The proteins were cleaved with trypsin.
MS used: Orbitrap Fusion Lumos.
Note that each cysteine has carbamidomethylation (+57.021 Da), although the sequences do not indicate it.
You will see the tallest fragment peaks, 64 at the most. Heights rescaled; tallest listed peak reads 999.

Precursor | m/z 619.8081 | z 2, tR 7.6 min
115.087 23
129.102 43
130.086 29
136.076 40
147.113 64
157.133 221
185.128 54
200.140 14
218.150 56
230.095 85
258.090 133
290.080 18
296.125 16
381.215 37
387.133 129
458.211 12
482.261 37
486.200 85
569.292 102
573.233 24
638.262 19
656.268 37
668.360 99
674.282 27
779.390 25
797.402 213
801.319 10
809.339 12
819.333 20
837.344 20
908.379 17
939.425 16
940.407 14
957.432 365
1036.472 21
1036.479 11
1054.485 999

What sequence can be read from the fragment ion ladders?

Neutral precursor mass: 1237.602 Da, from m/z 619.8081 at charge 2+.

In the y series, reading runs from the C-terminus and begins at water plus a proton (19.018):
y1 147.113: +128.095 = K
y2 218.150: +71.037 = A
y3 381.215: +163.065 = Y
y4 482.261: +101.046 = T
y5 569.292: +87.031 = S
y6 668.360: +99.068 = V
y7 797.402: +129.042 = E
y8 957.432: +160.030 = C(+57.02)
y9 1054.485: +97.053 = P
MH+ - last y ion: 184.12 = a mass that would fit A + L/I

These steps get as far as <184.12>PCEVSTYAK, leaving the gaps open.

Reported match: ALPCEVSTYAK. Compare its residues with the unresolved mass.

AL accounts for the 184.12 gap (calc. 184.121).
The whole peptide comes to 1237.601 Da, against 1237.602 measured.

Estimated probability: 0.99
Ions assigned: 147.113 (y1); 218.150 (y2); 381.215 (y3); 482.261 (y4); 569.292 (y5); 668.360 (y6); 797.402 (y7); 957.432 (y8); 1054.485 (y9); 185.128 (b2); 129.102 (y1-H2O); 130.086 (y1-NH3); 200.140 (y2-H2O); 779.390 (y7-H2O); 939.425 (y8-H2O); 940.407 (y8-NH3); 1036.479 (y9-H2O); 157.133 (a2); 230.095 (internal-PC-CO); 258.090 (internal-PC); 290.080 (internal-CE); 387.133 (internal-PCE); 486.200 (internal-PCEV); 573.233 (internal-PCEVS); 674.282 (internal-PCEVST); 136.076 (imm. Y)